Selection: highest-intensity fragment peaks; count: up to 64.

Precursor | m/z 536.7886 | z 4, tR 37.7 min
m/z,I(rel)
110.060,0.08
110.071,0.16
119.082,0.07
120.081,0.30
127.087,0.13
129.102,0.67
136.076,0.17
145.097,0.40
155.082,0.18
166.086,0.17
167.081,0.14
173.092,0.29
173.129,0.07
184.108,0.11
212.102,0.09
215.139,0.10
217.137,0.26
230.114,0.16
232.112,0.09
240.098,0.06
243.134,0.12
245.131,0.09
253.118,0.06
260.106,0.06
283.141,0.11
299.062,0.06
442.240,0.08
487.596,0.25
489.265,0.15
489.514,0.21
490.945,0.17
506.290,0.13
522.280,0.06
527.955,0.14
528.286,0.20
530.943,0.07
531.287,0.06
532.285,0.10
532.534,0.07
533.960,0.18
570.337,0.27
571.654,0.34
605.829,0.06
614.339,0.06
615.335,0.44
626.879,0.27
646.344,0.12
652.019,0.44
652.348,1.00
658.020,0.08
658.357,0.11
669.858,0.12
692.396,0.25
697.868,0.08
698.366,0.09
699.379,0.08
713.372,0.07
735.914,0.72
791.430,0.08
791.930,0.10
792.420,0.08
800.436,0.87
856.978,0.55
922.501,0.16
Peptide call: ATQMLESMIKKPRPTRAEG, 0.99
Modified residues: none
Theoretical neutral mass: 2143.1242 Da
Share of listed intensity explained: 48%
Bond coverage: 9 of 18
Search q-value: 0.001
Organism: Homo sapiens
Measured neutral mass: 2143.125 Da
Order not fixed by the main ion series: A1-T2, M4-L5, P12-G19
Marked peaks:
800.44 y14++
735.91 y13++
615.34 y16+++
145.10 a2
173.09 b2
626.88 y11++
570.34 y10++
217.14 int. ML-CO
692.40 y12++
533.96 y14+++
155.08 b2-H2O
490.95 y13+++
230.11 int. TQ
922.50 y16++
506.29 y9++
243.13 int. LE
658.36 y17+++ isotope
283.14 b3-H2O
532.29 precursor-H2O++++
791.93 y14-NH3++
215.14 int. LE-CO
245.13 int. ML
232.11 int. QM-CO
212.10 int. TQ-H2O
442.24 y8++
658.02 y17+++
791.43 y14-H2O++
532.53 precursor-NH3++++
260.11 int. QM

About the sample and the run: Species in the dataset: Escherichia coli and Homo sapiens. The sample: strain: A549; material: cells. Keep in mind that nobody digested this sample with a protease before measuring it. MS/MS on Orbitrap Exploris 480, fragmentation by HCD.